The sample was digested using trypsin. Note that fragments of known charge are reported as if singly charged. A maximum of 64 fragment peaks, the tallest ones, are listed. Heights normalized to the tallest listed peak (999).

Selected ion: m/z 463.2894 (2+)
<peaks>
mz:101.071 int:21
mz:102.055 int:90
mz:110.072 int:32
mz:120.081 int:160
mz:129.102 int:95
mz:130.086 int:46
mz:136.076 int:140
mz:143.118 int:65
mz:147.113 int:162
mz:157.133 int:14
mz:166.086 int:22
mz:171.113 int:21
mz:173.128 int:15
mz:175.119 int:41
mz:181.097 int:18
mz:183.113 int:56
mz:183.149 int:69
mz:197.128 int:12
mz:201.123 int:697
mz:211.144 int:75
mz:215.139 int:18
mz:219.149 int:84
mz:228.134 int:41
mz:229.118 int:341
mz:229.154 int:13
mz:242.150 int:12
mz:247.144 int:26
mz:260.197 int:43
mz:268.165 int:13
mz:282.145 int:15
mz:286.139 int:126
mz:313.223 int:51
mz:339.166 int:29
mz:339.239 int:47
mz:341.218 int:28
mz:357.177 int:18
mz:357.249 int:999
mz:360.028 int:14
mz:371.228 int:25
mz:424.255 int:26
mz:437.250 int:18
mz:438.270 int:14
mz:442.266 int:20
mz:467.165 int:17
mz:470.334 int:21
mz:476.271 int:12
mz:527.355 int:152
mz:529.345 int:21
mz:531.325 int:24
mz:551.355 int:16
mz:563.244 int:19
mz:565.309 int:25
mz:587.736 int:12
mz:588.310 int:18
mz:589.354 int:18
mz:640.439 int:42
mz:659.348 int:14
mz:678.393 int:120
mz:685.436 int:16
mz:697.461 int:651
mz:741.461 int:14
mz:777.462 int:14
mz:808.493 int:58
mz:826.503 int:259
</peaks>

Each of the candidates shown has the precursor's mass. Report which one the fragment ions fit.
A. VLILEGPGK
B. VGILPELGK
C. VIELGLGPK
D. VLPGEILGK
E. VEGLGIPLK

The answer is E, VEGLGIPLK. Matched b and y ion counts: 2 for A, 2 for B, 2 for C, 2 for D and 10 for E.

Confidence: almost certain
Explained peaks: {"imm E": 102.055, "y1-H2O": 129.102, "y1-NH3": 130.086, "int. GL-CO": 143.118, "y1": 147.113, "int. GL": 171.113, "int. IP-CO": 183.149, "a2": 201.123, "int. IP": 211.144, "int. GLG": 228.134, "b2": 229.118, "y2": 260.197, "int. GIP": 268.165, "b3": 286.139, "y3-H2O": 339.239, "int. GLGI": 341.218, "int. EGLG": 357.177, "y3": 357.249, "y4": 470.334, "y5": 527.355, "y6": 640.439, "y7": 697.461, "y8-H2O": 808.493, "y8": 826.503}